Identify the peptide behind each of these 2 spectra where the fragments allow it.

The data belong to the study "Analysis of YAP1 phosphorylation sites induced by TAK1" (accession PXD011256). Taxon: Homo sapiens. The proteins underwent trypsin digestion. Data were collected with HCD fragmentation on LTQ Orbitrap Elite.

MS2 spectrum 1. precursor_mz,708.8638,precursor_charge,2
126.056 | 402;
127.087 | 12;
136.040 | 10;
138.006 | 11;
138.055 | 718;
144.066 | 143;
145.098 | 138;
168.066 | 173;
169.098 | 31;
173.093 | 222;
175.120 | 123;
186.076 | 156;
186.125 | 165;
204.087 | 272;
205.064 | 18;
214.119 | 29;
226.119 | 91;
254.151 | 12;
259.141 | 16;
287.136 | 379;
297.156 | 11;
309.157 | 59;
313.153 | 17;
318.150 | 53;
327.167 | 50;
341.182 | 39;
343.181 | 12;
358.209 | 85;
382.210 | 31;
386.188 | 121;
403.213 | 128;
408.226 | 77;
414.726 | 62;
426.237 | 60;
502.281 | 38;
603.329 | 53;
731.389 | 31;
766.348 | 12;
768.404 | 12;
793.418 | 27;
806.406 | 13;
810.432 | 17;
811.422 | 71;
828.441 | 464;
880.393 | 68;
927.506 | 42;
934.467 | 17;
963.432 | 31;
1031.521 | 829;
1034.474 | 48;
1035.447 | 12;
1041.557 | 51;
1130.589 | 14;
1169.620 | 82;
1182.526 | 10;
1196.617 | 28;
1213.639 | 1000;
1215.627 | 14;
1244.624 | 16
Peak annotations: 175.12 -> y1 +R | 403.21 -> y3 +PM | 502.28 -> y4 +V | 603.33 -> y5 +T | 731.39 -> y6 +Q | 828.44 -> y7 +P | 414.73 -> y7²⁺ | 927.51 -> y8 +V | 1041.56 -> y9 +N | 173.09 -> b2 +TA | 287.14 -> b3 +N | 811.42 -> b8 | 386.19 -> y3-NH3 | 810.43 -> y7-H2O | 793.42 -> b8-H2O | 145.10 -> a2 | 259.14 -> a3 | 138.06 -> HexNAc fragment oxonium | 144.07 -> HexNAc fragment oxonium | 168.07 -> HexNAc-2H2O oxonium | 186.08 -> HexNAc-H2O oxonium | 204.09 -> HexNAc oxonium | 1213.64 -> Y0 | 186.13 -> internal-NV-CO | 214.12 -> internal-NV | 226.12 -> internal-PQ | 309.16 -> internal-PQT-H2O | 327.17 -> internal-PQT | 382.21 -> internal-ANVP | 426.24 -> internal-VPQT
Peptide matches:
  TANVPQTVPMR plus O-linked sugar of composition HexNAc1 (+203.079 Da), site not determined (prob. 90%)

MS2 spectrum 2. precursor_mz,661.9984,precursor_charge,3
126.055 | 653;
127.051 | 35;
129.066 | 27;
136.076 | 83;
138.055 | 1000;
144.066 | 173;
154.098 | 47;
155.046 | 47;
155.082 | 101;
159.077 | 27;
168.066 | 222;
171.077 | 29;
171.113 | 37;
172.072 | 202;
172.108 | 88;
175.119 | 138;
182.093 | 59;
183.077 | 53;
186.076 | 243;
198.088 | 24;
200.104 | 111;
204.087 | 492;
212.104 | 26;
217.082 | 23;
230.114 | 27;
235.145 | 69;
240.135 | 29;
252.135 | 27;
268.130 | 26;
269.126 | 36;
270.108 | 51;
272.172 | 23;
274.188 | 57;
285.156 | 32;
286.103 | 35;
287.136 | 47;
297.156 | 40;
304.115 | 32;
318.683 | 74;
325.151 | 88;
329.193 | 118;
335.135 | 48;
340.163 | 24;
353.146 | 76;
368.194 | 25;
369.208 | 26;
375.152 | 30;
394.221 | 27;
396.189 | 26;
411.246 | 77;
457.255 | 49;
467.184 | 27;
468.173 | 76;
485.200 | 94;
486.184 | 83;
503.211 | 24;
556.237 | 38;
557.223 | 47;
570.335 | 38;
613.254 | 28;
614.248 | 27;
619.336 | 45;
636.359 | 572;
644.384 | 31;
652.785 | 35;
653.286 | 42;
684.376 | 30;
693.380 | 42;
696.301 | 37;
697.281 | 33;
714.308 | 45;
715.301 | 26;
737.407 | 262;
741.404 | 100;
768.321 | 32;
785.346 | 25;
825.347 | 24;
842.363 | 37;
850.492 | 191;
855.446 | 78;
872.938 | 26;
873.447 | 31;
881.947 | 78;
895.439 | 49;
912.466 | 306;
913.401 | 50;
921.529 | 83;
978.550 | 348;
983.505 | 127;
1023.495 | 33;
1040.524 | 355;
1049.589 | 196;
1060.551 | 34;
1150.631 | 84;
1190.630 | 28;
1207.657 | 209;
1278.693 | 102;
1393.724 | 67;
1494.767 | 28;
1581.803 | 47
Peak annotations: -
Peptide matches: no peptide assigned